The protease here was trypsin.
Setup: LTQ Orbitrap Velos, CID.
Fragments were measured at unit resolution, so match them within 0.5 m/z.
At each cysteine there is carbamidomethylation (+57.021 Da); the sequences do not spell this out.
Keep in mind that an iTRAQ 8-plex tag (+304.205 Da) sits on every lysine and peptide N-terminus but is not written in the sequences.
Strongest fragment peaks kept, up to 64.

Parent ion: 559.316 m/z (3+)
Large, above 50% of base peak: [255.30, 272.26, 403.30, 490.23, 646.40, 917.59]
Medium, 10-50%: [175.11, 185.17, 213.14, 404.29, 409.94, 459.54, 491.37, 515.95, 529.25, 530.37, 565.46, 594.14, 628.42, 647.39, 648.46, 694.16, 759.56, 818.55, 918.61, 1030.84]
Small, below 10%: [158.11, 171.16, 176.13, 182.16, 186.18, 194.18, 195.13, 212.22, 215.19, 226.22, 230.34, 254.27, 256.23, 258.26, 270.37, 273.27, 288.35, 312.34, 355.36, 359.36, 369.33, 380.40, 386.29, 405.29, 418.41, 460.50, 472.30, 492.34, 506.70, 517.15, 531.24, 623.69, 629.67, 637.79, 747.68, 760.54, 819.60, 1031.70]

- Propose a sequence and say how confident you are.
  DLDVAVLVGSMPR
Confidence in the match: 99%

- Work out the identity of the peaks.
  158.11 = y1-NH3; 175.11 = y1; 254.27 = y2-H2O; 272.26 = y2; 380.40 = y7++; 386.29 = y3-NH3; 403.30 = y3; 404.29 = y3 isotope; 409.94 = b5++; 459.54 = b6++; 472.30 = y4-H2O; 490.23 = y4; 491.37 = y4 isotope; 515.95 = b7++; 565.46 = b8++; 594.14 = b9++; 628.42 = b10-H2O++ or y6-H2O; 637.79 = b10++; 646.40 = y6; 647.39 = y6 isotope; 694.16 = b11-H2O++; 759.56 = y7; 760.54 = y7 isotope; 818.55 = b5; 819.60 = b5 isotope; 917.59 = b6; 918.61 = b6 isotope

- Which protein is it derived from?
  Malate dehydrogenase, cytoplasmic (Mdh1, O88989, Rattus norvegicus), residues 80 to 92.